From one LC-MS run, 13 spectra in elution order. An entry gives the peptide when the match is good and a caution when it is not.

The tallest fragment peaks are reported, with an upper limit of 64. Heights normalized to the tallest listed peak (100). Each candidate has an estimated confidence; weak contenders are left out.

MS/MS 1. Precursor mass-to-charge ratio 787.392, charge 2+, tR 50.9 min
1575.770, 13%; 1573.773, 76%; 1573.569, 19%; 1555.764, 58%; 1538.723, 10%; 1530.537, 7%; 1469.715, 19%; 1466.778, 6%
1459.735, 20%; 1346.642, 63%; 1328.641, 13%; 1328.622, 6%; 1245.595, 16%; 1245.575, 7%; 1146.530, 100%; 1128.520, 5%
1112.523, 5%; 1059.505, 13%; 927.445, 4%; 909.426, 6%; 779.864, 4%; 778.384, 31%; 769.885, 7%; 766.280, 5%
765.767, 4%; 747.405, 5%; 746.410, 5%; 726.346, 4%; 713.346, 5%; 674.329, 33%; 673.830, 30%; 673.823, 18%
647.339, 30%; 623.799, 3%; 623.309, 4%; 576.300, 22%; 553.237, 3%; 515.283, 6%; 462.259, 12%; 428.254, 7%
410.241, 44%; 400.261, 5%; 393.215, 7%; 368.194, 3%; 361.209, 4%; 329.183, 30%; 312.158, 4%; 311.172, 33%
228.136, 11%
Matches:
1) NITVSDDT[Dehydrated]VANTVDK - 0.30
2) NITVSD[Dehydrated]DTVANTVDK - 0.30
3) NITVSDD[Dehydrated]TVANTVDK - 0.30
Same sequence; the site is what is uncertain.
Protein match: Uncharacterized protein (A0A6M4B9K2)
Assigned peaks (top candidate): 228.136: b2+, 311.172: b3-H2O+, 312.158: b3-NH3+, 329.183: b3+, 361.209: y3+, 368.194: int(T[Dehydrated]VAN), 410.241: b4-H2O+, 428.254: b4+, 462.259: y4+, 515.283: b5+, 576.300: y5+, 623.309: y12++, 647.339: y6+, 673.823: y13++, 746.410: y7+, 778.384: p-H2O++, 909.426: b9-H2O+, 927.445: b9+, 1059.505: y10+, 1112.523: b11+, 1128.520: y11-H2O+, 1146.530: y11+, 1245.595: y12+, 1328.641: y13-H2O+, 1346.642: y13+, 1459.735: y14+, 1573.773: p+

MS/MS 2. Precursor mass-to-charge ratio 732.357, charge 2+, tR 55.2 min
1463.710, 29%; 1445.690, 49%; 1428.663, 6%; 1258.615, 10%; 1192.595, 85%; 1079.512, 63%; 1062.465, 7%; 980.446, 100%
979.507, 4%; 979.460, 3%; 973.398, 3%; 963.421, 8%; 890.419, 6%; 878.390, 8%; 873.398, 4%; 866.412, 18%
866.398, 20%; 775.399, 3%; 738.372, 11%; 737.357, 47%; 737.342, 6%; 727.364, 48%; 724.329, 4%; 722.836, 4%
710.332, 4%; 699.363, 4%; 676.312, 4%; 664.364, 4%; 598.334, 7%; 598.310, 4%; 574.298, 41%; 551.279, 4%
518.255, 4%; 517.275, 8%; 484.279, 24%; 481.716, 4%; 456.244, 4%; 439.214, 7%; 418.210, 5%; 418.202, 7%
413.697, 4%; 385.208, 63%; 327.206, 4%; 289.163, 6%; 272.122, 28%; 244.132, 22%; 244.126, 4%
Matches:
1) [Carbamidomethyl]-DVLVNEYGVEGGR - 0.50
2) D[Carbamidomethyl]VLVNEYGVEGGR - 0.20
3) anything else - 0.30
Same sequence; the site is what is uncertain.
Assigned peaks (top candidate): 244.132: a2+, 272.122: b2+, 289.163: y3+, 385.208: b3+, 418.202: y4+, 456.244: int(LVNE), 481.716: y9-H2O++, 484.279: b4+, 517.275: y5+, 574.298: y6+, 598.310: b5+, 699.363: a6+, 710.332: b6-NH3+, 727.364: b6+, 737.357: y7+, 866.398: y8+, 873.398: b7-NH3+, 890.419: b7+, 963.421: y9-NH3+, 980.446: y9+, 1062.465: y10-NH3+, 1079.512: y10+, 1192.595: y11+, 1463.710: p+

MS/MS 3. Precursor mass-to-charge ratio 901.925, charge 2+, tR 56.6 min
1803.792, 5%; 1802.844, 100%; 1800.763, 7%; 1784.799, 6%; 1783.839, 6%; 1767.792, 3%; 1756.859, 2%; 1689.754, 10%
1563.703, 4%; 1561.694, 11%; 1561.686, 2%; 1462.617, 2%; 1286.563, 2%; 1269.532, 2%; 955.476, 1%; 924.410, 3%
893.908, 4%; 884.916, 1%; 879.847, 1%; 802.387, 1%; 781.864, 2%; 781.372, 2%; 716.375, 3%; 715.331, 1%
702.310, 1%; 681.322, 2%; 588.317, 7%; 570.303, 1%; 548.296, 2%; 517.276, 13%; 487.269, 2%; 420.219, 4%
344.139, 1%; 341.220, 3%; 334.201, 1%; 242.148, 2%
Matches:
1) IQVGN[Ammonia-loss]ADQDYQAPSWK - 0.60
2) IQVGNADQ[Ammonia-loss]DYQAPSWK - 0.10
3) anything else - 0.30
Same sequence; the site is what is uncertain.
Assigned peaks (top candidate): 242.148: b2+, 341.220: b3+, 420.219: y3+, 517.276: y4+, 570.303: y5-H2O+, 588.317: y5+, 681.322: b7+, 716.375: y6+, 924.410: b9+, 1269.532: b12-NH3+, 1286.563: b12+, 1462.617: y13+, 1561.694: y14+, 1689.754: y15+, 1802.844: p+

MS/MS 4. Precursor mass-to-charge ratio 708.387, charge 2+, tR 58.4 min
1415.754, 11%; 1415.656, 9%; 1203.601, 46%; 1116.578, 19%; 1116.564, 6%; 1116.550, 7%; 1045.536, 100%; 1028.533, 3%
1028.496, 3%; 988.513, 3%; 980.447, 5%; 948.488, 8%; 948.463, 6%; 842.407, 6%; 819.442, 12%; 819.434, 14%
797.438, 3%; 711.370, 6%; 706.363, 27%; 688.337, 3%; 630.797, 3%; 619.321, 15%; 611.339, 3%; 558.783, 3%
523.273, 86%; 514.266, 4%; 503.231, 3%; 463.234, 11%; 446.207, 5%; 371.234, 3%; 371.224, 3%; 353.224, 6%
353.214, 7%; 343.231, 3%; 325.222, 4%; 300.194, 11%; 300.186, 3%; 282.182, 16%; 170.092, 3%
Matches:
1) IVSAPELSGVQM[Carbamidomethyl]K - 0.50
2) IVSAPELSGVQMK[Carbamidomethyl] - 0.25
3) anything else - 0.25
Same sequence; the site is what is uncertain.
Assigned peaks (top candidate): 282.182: b3-H2O+, 300.194: b3+, 353.214: b4-H2O+, 371.224: b4+, 446.207: y3-NH3+, 463.234: y3+, 514.266: y9-H2O++, 523.273: y9++, 558.783: y10++, 619.321: y5+, 688.337: y6-H2O+, 706.363: y6+, 797.438: b8+, 819.442: y7+, 948.488: y8+, 1028.496: y9-NH3+, 1045.536: y9+, 1116.578: y10+, 1203.601: y11+, 1415.754: p+

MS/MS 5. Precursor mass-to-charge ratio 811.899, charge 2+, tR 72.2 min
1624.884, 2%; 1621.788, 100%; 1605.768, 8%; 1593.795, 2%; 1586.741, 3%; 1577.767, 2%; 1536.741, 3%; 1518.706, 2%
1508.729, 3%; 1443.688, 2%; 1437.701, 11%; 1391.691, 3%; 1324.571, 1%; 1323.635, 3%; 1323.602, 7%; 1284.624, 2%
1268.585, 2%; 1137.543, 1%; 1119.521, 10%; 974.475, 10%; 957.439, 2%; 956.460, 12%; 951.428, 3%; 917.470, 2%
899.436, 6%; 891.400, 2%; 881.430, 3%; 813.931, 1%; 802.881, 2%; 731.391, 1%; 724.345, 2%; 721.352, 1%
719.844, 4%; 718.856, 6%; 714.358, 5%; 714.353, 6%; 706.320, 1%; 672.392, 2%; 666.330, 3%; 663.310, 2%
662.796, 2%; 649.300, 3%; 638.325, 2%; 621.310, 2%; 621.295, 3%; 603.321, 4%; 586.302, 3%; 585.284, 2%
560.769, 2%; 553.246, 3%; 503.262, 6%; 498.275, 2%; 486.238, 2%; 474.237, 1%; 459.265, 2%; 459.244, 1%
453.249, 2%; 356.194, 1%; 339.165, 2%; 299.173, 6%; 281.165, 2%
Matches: none found

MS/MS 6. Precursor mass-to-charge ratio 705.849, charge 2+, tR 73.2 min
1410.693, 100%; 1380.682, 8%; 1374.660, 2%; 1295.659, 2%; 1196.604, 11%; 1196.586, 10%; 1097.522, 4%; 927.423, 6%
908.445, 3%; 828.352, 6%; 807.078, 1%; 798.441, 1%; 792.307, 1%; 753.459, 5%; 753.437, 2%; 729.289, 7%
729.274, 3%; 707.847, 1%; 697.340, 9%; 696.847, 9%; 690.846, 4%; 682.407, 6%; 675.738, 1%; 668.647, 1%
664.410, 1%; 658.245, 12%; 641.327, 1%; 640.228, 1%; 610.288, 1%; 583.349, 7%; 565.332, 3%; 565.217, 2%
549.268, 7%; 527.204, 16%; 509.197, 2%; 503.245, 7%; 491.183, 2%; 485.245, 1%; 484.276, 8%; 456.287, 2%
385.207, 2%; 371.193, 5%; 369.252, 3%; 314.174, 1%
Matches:
1) DVVGLVVAMPDGSK and an aluminium ion in place of three protons (+23.958 Da), position not fixed by the fragments - 0.90
Protein match: Tail fiber protein (A0A6M4B9N9)
Assigned peaks: 314.174: b3+, 369.252: int(VVGL), 371.193: b4+, 484.276: b5+, 509.197: y5-H2O+, 527.204: y5+, 549.268: y11++, 565.332: b6-H2O+, 583.349: b6+, 640.228: y6-H2O+, 658.245: y6+, 664.410: b7-H2O+, 682.407: b7+, 696.847: p-H2O++, 697.340: p-NH3++, 729.289: y7+, 753.459: b8+, 828.352: y8+, 927.423: y9+, 1097.522: y11+, 1196.586: y12+, 1295.659: y13+, 1410.693: p+

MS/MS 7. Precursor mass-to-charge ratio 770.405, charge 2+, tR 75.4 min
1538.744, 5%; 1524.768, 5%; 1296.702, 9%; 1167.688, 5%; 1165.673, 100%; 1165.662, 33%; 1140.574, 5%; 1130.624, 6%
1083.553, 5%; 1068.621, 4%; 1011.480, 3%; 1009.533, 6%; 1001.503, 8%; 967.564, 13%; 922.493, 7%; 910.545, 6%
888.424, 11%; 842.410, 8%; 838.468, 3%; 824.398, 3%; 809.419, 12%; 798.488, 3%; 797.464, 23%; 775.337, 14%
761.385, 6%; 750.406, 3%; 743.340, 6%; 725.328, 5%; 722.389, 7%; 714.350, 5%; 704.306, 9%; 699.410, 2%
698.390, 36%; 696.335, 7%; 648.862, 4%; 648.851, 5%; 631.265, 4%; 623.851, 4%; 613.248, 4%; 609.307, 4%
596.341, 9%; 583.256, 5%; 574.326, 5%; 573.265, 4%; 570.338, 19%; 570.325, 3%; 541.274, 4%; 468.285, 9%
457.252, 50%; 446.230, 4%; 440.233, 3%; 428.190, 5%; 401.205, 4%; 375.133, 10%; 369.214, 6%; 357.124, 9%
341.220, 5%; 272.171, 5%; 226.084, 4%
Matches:
1) AGS[Formyl]MPTGLVQIPNAR - 0.50
2) [Formyl]-AGSMPTGLVQIPNAR - 0.30
3) anything else - 0.20
Same sequence; the site is what is uncertain.
Assigned peaks (top candidate): 226.084: b3-H2O+, 341.220: int(LVQ), 357.124: b4-H2O+, 369.214: int(PTGL), 375.133: b4+, 440.233: y4-NH3+, 457.252: y4+, 468.285: int(PTGLV), 570.338: y5+, 574.326: y11-H2O++, 596.341: int(PTGLVQ), 648.862: y12++, 698.390: y6+, 725.328: b8-H2O+, 743.340: b8+, 761.385: p-H2O++, 797.464: y7+, 824.398: b9-H2O+, 842.410: b9+, 910.545: y8+, 967.564: y9+, 1068.621: y10+, 1083.553: b11+, 1165.673: y11+, 1296.702: y12+

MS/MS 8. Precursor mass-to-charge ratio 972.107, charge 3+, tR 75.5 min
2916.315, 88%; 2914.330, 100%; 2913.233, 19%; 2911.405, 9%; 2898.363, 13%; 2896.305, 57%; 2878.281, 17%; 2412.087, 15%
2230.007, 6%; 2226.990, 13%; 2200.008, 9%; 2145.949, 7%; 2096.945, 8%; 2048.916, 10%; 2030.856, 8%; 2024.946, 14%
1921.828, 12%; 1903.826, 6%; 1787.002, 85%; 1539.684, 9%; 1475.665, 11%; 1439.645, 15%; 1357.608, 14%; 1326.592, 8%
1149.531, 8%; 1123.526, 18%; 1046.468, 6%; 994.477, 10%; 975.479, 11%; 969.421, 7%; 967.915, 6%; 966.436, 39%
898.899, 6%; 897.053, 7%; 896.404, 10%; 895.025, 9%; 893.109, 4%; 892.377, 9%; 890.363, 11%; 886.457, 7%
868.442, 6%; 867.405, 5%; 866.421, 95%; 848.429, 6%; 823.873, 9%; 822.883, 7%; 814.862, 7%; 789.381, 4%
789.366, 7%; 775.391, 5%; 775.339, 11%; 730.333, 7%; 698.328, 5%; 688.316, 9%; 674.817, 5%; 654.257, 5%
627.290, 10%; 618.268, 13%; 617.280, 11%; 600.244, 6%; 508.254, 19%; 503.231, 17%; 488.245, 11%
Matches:
1) SMVNANASDPLSSTTWEEQPAW[Trp->Kynurenin]SVM[Oxidation]R - 0.40
2) anything else - 0.60
Assigned peaks: 503.231: b5+, 508.254: y4+, 600.244: b6-NH3+, 617.280: b6+, 618.268: y10-NH3++, 688.316: b7+, 698.328: y5+, 775.339: b8+, 866.421: y7+, 890.363: b9+, 898.899: y15-H2O++, 966.436: p-NH3+++, 969.421: b10-H2O+, 994.477: y8+, 1123.526: y9+, 1149.531: y20++, 1357.608: b14-H2O+, 1539.684: y12+, 1903.826: b18-NH3+, 2024.946: y17+, 2030.856: b19-H2O+, 2048.916: b19+, 2145.949: b20+, 2226.990: y19+, 2412.087: y21+

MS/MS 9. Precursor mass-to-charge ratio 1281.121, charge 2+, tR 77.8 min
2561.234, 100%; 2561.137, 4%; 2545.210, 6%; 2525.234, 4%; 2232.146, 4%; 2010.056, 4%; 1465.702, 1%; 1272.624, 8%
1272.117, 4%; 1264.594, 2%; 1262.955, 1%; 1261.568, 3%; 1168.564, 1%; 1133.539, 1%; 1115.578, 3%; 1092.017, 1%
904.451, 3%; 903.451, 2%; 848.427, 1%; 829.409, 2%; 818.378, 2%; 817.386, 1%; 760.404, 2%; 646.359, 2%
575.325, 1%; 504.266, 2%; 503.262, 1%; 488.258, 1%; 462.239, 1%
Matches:
1) NLAYIANSGPLWQNTTADQP[Oxidation]GWK - 0.30
2) NLAYIANSGPLWQNTTADQPGW[Oxidation]K - 0.10
3) anything else - 0.60
Same sequence; the site is what is uncertain.
Assigned peaks (top candidate): 462.239: b4+, 503.262: y4+, 575.325: b5+, 646.359: b6+, 760.404: b7+, 817.386: y7+, 829.409: y14++, 904.451: b9+, 1133.539: y10+, 1261.568: y11+, 1272.117: p-H2O++, 1272.624: p-NH3++

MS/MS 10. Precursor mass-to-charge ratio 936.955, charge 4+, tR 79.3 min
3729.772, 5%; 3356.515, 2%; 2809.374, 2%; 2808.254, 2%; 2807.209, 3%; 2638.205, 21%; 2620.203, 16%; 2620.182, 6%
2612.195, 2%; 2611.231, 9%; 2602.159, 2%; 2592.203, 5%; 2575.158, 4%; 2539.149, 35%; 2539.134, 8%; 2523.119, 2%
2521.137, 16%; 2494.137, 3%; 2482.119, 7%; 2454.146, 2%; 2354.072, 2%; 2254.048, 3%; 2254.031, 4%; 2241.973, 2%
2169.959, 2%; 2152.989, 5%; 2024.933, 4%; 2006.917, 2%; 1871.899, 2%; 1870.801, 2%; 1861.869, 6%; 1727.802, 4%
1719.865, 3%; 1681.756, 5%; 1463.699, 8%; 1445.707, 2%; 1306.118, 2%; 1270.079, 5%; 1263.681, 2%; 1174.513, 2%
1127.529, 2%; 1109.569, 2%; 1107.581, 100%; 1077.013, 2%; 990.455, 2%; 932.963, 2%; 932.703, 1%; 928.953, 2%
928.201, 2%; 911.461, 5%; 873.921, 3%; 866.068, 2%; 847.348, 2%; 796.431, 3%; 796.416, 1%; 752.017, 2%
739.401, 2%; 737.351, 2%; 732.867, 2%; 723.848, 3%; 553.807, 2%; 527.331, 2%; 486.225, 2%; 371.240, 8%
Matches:
1) QAVADALWAAHNGGTPWDYGATNNGVPVDGPN[Deamidated]GVPVR - 0.85
2) anything else - 0.15
Matched intensity: 68%
Cleavages seen: 16 of 36
Protein match: Baseplate protein J-like barrel domain-containing protein (A0A6M4B7M4)
Stretches of unproven order: Q1-W8, A9-H11, N12-T15, P16-W17, G20-A21, P27-V28, P31-N32, G33-V34, P35-R37
Assigned peaks: 371.240: y3+, 527.331: y5+, 723.848: b15-NH3++, 739.401: y7+, 796.431: y8+, 873.921: b17++, 911.461: y9+, 932.703: p-NH3++++, 1077.013: b21++, 1107.581: y11+, 1127.529: b22++, 1263.681: y13+, 1270.079: b25++, 1306.118: y26++, 1445.707: y29++, 1463.699: b15+, 1727.802: b35-NH3++, 1861.869: b18+, 2006.917: b19-H2O+, 2024.933: b19+, 2152.989: b21+, 2254.031: b22+, 2482.119: b24+, 2521.137: b25-H2O+, 2539.134: b25+, 2611.231: y26+, 2620.203: b26-H2O+, 2638.205: b26+, 3356.515: b34-H2O+

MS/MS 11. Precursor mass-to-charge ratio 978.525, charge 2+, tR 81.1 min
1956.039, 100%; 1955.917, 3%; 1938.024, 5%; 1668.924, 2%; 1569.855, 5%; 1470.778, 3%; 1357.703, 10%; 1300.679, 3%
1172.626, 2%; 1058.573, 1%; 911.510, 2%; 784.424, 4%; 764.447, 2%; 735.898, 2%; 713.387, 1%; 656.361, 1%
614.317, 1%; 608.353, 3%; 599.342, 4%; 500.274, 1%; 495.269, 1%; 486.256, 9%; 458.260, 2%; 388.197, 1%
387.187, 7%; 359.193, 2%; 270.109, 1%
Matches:
1) ASEVVIGGANFFGVLGH[Carbamidomethyl]PK - 0.65
2) ASEVVIGGANFFGVLGHPK[Carbamidomethyl] - 0.10
3) anything else - 0.25
Same sequence; the site is what is uncertain.
Assigned peaks (top candidate): 270.109: b3-H2O+, 359.193: a4+, 387.187: b4+, 458.260: a5+, 486.256: b5+, 495.269: y4+, 599.342: b6+, 608.353: y5+, 656.361: b7+, 713.387: b8+, 735.898: y14++, 764.447: y7+, 784.424: b9+, 911.510: y8+, 1058.573: y9+, 1172.626: y10+, 1300.679: y12+, 1357.703: y13+, 1470.778: y14+, 1569.855: y15+, 1668.924: y16+, 1956.039: p+

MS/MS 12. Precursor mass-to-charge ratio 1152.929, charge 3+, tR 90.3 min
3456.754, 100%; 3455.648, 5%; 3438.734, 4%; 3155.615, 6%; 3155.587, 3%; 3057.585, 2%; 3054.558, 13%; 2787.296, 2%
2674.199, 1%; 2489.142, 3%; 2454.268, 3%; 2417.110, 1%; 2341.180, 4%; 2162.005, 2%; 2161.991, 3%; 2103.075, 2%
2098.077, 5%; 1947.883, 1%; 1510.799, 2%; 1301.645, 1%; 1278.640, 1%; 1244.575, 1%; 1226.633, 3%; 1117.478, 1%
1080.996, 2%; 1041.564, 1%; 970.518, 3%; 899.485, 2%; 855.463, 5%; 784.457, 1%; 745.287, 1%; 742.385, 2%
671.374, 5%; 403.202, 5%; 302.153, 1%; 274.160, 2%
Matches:
1) [Carbamidomethyl]-MITPELIPSPFAAQGDKDPIPQTSSTGFANLR - 0.25
2) M[Carbamidomethyl]ITPELIPSPFAAQGDKDPIPQTSSTGFANLR - 0.10
3) anything else - 0.65
Same sequence; the site is what is uncertain.
Assigned peaks (top candidate): 274.160: a2+, 302.153: b2+, 403.202: b3+, 742.385: b6+, 855.463: b7+, 1278.640: y12+, 1301.645: y25++, 2103.075: y20+, 3054.558: y29+, 3155.587: y30+, 3456.754: p+

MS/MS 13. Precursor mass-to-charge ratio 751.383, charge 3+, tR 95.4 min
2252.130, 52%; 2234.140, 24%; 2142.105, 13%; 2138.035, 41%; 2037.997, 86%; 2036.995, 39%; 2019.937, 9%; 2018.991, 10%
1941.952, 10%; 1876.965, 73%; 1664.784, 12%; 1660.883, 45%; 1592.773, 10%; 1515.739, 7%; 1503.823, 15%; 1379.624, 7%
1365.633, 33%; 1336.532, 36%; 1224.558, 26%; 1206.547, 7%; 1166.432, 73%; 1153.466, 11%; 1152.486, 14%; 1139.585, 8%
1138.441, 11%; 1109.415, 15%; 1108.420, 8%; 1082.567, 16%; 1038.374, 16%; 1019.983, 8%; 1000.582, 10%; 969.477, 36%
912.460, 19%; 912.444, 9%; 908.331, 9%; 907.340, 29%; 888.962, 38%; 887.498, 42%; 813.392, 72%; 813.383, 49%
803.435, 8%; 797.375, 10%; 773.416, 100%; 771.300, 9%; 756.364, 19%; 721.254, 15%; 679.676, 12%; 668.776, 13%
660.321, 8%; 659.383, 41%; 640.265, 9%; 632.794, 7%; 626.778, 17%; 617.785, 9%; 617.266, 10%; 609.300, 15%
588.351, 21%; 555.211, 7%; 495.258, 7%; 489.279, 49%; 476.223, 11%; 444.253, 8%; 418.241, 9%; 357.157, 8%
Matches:
1) ITC[Carbamidomethyl]TNGTPIDGVLINAVASVGR plus an aluminium ion in place of three protons (+23.958 Da), site not determined - 0.40
2) anything else - 0.60
Assigned peaks: 357.157: b3-H2O+, 418.241: y4+, 476.223: b4+, 489.279: y5+, 588.351: y6+, 659.383: y7+, 773.416: y8+, 803.435: y16++, 888.962: y18++, 1664.784: b16+, 2037.997: y20+, 2252.130: p+

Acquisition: Proteins extracted in SDT buffer at 95°C, FASP digestion with trypsin, peptides extracted with formic acid/acetonitrile into PEG-preloaded vials; nanoLC (RSLC, 2-column, 108 min) DDA on timsTOF HT. The digesting enzyme was trypsin. Spectrometer: timsTOF HT.